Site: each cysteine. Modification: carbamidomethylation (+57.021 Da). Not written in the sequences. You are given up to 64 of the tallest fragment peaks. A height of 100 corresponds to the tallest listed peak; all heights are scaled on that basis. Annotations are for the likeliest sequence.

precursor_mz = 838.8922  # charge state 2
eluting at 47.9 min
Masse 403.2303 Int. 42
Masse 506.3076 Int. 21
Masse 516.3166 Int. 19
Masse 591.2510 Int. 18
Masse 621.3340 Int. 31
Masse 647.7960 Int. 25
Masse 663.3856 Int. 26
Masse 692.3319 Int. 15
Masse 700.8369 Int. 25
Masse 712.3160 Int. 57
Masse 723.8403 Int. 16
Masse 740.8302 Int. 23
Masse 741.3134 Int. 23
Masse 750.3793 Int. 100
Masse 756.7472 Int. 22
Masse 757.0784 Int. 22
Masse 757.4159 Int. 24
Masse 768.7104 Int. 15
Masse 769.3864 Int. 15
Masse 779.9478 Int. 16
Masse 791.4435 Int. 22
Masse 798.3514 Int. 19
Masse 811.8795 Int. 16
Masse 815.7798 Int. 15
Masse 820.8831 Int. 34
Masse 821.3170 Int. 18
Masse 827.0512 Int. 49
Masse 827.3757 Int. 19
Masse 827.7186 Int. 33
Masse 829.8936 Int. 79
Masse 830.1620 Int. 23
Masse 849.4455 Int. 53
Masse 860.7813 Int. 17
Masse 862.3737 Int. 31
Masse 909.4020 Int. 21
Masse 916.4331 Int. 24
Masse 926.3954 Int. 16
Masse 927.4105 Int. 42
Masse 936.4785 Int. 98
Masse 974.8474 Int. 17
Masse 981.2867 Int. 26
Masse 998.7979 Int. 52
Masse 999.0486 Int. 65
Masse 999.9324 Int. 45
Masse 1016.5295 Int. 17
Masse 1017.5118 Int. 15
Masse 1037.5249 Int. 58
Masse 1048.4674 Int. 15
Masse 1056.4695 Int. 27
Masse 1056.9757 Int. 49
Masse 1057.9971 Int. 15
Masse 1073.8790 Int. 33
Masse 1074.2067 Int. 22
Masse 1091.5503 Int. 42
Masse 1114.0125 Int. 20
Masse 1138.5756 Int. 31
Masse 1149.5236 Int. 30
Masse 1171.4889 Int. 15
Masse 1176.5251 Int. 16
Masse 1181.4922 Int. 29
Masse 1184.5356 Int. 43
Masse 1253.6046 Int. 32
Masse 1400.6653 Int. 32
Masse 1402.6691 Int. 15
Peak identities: 506.3076 = y4 | 621.3340 = y5 | 750.3793 = y6 | 849.4455 = y7 | 936.4785 = y8 | 1037.5249 = y9 | 1138.5756 = y10 | 1253.6046 = y11 | 1400.6653 = y12 | 700.8369 = y12++ | 741.3134 = b6 | 927.4105 = b8 | 1056.4695 = b9 | 1171.4889 = b10 | 692.3319 = y12-NH3++ | 909.4020 = b8-H2O | 829.8936 = prec-H2O++
Assignment: FEFDTTSVEDFIAR, probability 99%
Modified residues: none
Theoretical neutral mass: 1675.7730 Da
Error: -1.9 ppm
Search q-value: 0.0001
Observed mass: 1675.770 Da

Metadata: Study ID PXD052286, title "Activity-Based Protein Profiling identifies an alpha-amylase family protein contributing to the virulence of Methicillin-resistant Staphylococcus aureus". Sampled organism(s): Staphylococcus aureus. Sample conditions: strain: USA300 JE2; material: cells; medium: tryptic soy agar with 100 mM MgCl2; time: 24 h growth; extract: streptavidin enrichment of probe-labelled proteins. The peptides result from digestion with trypsin. Instrument: LTQ Orbitrap; fragmentation: CID.